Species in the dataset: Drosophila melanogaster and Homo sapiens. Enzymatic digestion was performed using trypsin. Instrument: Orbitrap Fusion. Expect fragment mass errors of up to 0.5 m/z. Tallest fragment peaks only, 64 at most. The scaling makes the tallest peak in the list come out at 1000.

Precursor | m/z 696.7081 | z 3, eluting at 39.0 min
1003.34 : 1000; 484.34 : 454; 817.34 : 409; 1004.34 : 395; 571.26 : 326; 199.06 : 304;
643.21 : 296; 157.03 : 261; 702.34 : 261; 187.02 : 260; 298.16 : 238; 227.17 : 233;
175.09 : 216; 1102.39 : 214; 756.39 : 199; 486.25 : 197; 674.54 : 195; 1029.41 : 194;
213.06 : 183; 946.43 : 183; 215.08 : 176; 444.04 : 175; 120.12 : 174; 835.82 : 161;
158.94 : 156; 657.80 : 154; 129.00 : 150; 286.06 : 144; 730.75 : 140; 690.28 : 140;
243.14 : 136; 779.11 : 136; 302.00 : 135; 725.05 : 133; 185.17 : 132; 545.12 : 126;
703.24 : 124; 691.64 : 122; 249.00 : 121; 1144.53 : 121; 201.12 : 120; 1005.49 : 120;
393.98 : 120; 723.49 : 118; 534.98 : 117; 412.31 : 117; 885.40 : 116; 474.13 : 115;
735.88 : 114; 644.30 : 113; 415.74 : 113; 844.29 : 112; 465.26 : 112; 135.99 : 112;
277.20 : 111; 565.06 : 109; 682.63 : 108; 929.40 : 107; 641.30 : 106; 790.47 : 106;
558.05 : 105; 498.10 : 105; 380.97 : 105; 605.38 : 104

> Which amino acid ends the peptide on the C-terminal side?
Arginine (R).

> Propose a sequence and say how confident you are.
IIAITMLETVGEDMSPLVR (99%)

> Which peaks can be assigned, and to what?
{"157.03": "y1-H2O", "175.09": "y1", "199.06": "a2", "227.17": "b2", "298.16": "b3", "484.34": "y4", "571.26": "y5", "702.34": "y6", "703.24": "y6 M+1", "723.49": "y13++", "756.39": "b7", "817.34": "y7", "885.40": "b8", "929.40": "y8-NH3", "946.43": "y8", "1003.34": "y9", "1004.34": "y9 M+1"}

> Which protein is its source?
MIP06744p (raptor-RA, C3KKC3, Drosophila melanogaster), residues 821 to 839; number of other genes with the same peptide: 1.

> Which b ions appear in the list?
b2, b3, b7 and b8.

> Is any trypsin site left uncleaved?
None.

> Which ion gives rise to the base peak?
Identity of m/z 1003.34: y9 - the last 9 residues (GEDMSPLVR), charge 1+.